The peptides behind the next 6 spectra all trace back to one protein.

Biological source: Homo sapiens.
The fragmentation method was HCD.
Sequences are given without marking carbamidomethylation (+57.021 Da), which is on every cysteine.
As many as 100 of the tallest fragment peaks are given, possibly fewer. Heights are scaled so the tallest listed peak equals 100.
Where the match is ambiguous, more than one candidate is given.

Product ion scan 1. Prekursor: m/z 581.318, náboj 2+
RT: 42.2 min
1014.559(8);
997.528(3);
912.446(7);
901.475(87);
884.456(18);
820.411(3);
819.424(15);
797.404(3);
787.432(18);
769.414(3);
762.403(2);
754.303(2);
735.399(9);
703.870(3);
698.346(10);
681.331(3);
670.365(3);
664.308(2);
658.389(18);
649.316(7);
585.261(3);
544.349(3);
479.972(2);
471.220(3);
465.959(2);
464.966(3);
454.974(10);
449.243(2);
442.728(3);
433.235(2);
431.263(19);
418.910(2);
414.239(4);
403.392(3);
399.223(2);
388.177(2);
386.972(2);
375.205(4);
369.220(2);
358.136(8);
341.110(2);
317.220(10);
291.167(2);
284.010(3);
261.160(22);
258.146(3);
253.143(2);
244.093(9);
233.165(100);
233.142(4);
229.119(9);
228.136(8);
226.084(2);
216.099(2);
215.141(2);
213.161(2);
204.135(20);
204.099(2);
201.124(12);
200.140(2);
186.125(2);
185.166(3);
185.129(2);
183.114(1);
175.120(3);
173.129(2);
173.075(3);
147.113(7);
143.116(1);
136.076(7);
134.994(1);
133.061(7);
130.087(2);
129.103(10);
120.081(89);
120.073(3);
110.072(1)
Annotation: y1 +K 147.113 | y2 +G 204.135 | y3 +L 317.220 | y4 +N 431.263 | y5 +I 544.349 | y6 +N 658.389 | y7 +E 787.432 | y8 +N 901.475 | y9 +L 1014.559 | b2 +FL 261.160 | b3 +N 375.205 | y1-H2O 129.103 | y1-NH3 130.087 | y2-H2O 186.125 | y4-NH3 414.239 | y7-H2O 769.414 | y8-NH3 884.456 | y8-NH3++ 442.728 | a2 233.165 | internal LN-CO 200.140 | internal NE-CO 216.099 | internal NE-H2O 226.084 | internal LN 228.136 | internal NE 244.093 | internal NEN 358.136 | internal LNEN 471.220 | imm(F) 120.081
Suggested sequence: FLNENINLGK
Posterior probability: 0.99

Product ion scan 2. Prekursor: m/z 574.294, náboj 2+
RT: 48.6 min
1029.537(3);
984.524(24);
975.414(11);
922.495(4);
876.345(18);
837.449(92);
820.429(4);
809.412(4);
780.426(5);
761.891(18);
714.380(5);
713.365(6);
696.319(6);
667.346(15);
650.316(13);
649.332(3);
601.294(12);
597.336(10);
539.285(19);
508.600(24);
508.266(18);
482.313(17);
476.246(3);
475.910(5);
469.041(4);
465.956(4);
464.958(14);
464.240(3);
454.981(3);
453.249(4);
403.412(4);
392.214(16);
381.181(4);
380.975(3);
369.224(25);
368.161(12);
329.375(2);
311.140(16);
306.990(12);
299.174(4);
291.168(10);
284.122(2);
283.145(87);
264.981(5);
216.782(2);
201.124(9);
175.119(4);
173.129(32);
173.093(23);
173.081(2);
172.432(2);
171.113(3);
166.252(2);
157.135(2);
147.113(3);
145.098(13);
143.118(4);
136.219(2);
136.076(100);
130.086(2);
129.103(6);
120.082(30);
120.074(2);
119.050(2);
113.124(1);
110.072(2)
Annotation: y1 +K 147.113 | y3 +GS 291.168 | y4 +T 392.214 | y5 +F 539.285 | y6 +Q 667.346 | y7 +L 780.426 | y8 +G 837.449 | y9 +F 984.524 | b2 +YF 311.140 | b3 +G 368.161 | y1-H2O 129.103 | y1-NH3 130.086 | y6-H2O 649.332 | y6-NH3 650.316 | y8-NH3 820.429 | a2 283.145 | internal GL-CO 143.118 | internal GL 171.113 | internal GLQ 299.174 | imm(F) 120.082 | imm(Y) 136.076
Suggested sequence: YFGLQFTGSK
Posterior probability: 0.99

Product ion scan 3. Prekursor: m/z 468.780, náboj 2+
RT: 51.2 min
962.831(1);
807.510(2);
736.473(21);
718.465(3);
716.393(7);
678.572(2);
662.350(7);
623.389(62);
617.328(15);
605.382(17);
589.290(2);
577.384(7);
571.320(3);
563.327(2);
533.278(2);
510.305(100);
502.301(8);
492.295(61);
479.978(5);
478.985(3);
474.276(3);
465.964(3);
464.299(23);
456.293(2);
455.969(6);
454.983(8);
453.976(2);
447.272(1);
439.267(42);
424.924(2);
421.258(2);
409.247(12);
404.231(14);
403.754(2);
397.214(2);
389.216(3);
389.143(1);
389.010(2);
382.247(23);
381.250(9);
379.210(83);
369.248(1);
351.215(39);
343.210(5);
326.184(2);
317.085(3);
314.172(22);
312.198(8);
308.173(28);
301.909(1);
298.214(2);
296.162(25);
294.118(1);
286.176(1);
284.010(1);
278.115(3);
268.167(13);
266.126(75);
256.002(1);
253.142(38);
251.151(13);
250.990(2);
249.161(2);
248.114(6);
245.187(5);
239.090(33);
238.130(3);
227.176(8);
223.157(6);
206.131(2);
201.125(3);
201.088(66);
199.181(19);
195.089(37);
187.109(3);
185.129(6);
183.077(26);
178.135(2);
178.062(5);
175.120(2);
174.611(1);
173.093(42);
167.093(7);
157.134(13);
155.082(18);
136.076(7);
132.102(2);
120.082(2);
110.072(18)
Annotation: y1 +L 132.102 | y2 +L 245.187 | y3 +H 382.247 | y4 +G 439.267 | y5 +A 510.305 | y6 +L 623.389 | y6++ 312.198 | y7 +L 736.473 | y8 +A 807.510 | b2 +EA 201.088 | b3 +L 314.172 | y2-H2O 227.176 | y4-H2O 421.258 | b2-H2O 183.077 | b3-H2O 296.162 | b4-H2O 409.247 | a2 173.093 | a3 286.176 | internal AGH 266.126 | internal ALL 298.214 | internal GHL 308.173 | internal ALLA 369.248 | internal LAGH 379.210 | imm(H) 110.072
Suggested sequence: EALLAGHLL
Posterior probability: 0.99

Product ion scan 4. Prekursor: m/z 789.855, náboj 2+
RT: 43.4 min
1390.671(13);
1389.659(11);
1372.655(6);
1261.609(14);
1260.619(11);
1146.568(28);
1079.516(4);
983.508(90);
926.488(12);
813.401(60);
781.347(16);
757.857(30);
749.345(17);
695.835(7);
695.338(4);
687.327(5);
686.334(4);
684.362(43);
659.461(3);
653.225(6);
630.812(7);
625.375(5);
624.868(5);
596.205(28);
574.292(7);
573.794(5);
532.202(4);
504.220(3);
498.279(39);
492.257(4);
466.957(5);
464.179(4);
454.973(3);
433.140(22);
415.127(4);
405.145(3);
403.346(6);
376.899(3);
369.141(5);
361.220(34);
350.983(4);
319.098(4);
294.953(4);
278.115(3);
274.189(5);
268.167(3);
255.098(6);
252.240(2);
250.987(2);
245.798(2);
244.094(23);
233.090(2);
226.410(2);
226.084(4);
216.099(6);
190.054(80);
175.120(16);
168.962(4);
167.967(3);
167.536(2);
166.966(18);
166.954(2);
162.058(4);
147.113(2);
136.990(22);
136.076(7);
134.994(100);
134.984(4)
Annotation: y1 +R 175.120 | y2 +V 274.189 | y3 +S 361.220 | y4 +H 498.279 | y5 +W 684.362 | y6 +E 813.401 | y7 +I 926.488 | y8 +G 983.508 | y8++ 492.257 | y9 +Y 1146.568 | y9++ 573.794 | y10 +N 1260.619 | y10++ 630.812 | y11 +E 1389.659 | y11++ 695.338 | b1 +(ac)-M(ox) 190.054 | b2 +E 319.098 | b3 +N 433.140 | b4 +Y 596.205 | b5 +G 653.225 | y11-H2O++ 686.334 | b2-CH4SO 255.098 | b3-CH4SO 369.141 | b3-H2O 415.127 | b4-CH4SO 532.202 | a1 162.058 | a3 405.145 | prec-CH4SO++ 757.857 | prec-NH3++ 781.347 | internal EN-CO 216.099 | internal EN-H2O 226.084 | internal EN 244.094 | internal NY 278.115 | internal ENYG 464.179 | imm(Y) 136.076 | y9++ isotope 574.292 | y11 isotope 1390.671
Suggested sequence: (ac)-M(ox)ENYGIEWHSVR
Posterior probability: 0.99

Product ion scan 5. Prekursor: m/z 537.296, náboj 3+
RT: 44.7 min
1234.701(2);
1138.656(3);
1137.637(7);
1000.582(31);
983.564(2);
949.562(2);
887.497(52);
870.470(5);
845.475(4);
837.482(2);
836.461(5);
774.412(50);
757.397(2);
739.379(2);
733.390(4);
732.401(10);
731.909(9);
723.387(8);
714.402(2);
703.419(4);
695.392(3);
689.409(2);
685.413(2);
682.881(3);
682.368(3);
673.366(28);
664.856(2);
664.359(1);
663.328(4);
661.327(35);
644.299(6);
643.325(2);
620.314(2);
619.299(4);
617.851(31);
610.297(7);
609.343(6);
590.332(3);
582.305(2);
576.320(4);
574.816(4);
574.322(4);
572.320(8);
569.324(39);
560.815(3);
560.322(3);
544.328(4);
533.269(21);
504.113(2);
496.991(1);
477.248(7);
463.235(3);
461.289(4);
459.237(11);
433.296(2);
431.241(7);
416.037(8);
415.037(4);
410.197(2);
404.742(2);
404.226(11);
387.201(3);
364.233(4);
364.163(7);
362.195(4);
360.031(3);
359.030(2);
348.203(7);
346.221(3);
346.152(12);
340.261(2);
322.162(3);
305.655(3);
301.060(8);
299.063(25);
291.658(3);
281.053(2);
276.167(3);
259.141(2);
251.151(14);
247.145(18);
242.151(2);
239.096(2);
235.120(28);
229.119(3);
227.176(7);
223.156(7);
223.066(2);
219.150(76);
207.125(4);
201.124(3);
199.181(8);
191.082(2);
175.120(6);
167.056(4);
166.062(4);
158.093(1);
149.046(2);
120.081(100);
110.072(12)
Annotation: y1 +R 175.120 | y2 +T 276.167 | y3 +Q 404.226 | y4 +E 533.269 | y5 +Q 661.327 | y6 +L 774.412 | y7 +I 887.497 | y8 +L 1000.582 | y9 +H 1137.637 | y9++ 569.324 | y10 +P 1234.701 | y10++ 617.851 | y11++ +E 682.368 | y12++ +V 731.909 | b2 +FV 247.145 | b5 +EPH 610.297 | b5++ 305.655 | b6 +L 723.387 | b6++ 362.195 | b7 +I 836.461 | b8 +L 949.562 | y1-NH3 158.093 | y2-NH3 259.141 | y3-NH3 387.201 | y5-H2O 643.325 | y5-NH3 644.299 | y5-H2O++ 322.162 | y7-NH3 870.470 | y8-NH3 983.564 | y9-H2O++ 560.322 | y9-NH3++ 560.815 | y10-NH3++ 609.343 | y11-H2O++ 673.366 | a2 219.150 | a5 582.305 | a6 695.392 | internal LI-CO 199.181 | internal VE-CO 201.124 | internal PH-CO 207.125 | internal HL-CO 223.156 | internal LI 227.176 | internal VE 229.119 | internal PH 235.120 | internal LQ 242.151 | internal HL 251.151 | internal LIL 340.261 | internal EPH-H2O 346.152 | internal PHL 348.203 | internal EPH 364.163 | internal HLI 364.233 | internal PHLI 461.289 | internal EPHL 477.248 | imm(H) 110.072 | imm(F) 120.081
Suggested sequence: FVEPHLILQEQTR
Posterior probability: 0.99

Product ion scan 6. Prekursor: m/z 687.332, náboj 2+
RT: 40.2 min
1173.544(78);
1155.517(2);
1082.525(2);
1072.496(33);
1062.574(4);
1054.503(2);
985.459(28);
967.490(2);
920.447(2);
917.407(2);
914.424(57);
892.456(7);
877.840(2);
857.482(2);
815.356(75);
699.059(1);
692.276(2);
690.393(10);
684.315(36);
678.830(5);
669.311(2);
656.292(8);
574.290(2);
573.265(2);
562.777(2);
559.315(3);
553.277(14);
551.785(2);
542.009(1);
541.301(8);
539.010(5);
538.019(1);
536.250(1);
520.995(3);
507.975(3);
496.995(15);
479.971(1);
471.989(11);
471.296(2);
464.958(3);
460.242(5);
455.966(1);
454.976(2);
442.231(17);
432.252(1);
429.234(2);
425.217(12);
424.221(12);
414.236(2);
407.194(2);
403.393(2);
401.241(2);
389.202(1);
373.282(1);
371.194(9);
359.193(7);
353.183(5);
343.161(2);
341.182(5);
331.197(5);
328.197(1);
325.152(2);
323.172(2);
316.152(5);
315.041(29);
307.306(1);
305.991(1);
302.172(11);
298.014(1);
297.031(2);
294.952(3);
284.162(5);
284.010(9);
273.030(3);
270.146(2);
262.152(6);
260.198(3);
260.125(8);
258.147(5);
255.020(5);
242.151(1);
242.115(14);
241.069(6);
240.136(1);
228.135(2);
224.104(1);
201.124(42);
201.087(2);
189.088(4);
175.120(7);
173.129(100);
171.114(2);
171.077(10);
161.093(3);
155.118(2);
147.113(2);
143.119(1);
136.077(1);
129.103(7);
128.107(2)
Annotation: y1 +R 175.120 | y2 +S 262.152 | y3 +Y 425.217 | y4 +Q 553.277 | y5 +M 684.315 | y6 +M 815.356 | y7 +V 914.424 | y8 +A 985.459 | y9 +S 1072.496 | y10 +T 1173.544 | b2 +TV 201.124 | b3 +T 302.172 | b4 +S 389.202 | b5 +A 460.242 | b6 +V 559.315 | y4-NH3 536.250 | b3-H2O 284.162 | b4-H2O 371.194 | b5-H2O 442.231 | b6-H2O 541.301 | a2 173.129 | internal AV-CO 143.119 | internal TS-CO 161.093 | internal TS-H2O 171.077 | internal AV 171.114 | internal TS 189.088 | internal SAV-H2O 240.136 | internal TSA-H2O 242.115 | internal SAV 258.147 | internal TSA 260.125 | internal VTSA 359.193 | imm(Y) 136.077
Suggested sequence: TVTSAVMMQYSR
Posterior probability: 0.99

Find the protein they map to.
E3 ubiquitin-protein ligase MYLIP (MYLIP, Q8WY64).

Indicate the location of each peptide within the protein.
YFGLQFTGSK (41-50), FVEPHLILQEQTR (81-93), EALLAGHLL (102-110), MENYGIEWHSVR (182-193), TVTSAVMMQYSR (279-290), FLNENINLGK (300-309).

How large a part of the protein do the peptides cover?
That is 66 of 445 residues, so 15%.